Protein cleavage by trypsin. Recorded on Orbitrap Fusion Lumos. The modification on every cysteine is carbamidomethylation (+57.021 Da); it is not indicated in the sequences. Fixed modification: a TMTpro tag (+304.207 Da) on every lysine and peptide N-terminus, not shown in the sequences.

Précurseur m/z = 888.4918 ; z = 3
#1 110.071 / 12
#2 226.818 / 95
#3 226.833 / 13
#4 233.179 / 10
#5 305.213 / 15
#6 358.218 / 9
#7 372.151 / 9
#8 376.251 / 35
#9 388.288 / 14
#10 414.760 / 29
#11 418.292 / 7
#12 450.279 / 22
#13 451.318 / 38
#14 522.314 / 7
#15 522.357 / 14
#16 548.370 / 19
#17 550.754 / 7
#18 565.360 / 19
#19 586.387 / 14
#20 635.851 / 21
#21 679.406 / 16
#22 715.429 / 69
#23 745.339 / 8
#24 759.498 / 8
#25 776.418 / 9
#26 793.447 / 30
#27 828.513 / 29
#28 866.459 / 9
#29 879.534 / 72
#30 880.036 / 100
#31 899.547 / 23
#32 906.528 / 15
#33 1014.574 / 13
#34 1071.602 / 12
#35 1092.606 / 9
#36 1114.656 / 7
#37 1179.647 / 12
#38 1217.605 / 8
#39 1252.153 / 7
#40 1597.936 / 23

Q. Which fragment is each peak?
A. intact tag = 305.213, ADGQ internal = 372.151, b1 = 376.251, y1 = 451.318, y2 = 565.360, b3 = 586.387, y3 = 679.406, b4 = 715.429, y4-NH3 = 776.418, y4 = 793.447, b5 = 828.513, b6 = 899.547, y5 = 906.528, b7 = 1014.574, b8 = 1071.602, y6 = 1092.606, y7 = 1179.647

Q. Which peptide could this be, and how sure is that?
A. APLEIADGQATISWLNNNK [confident]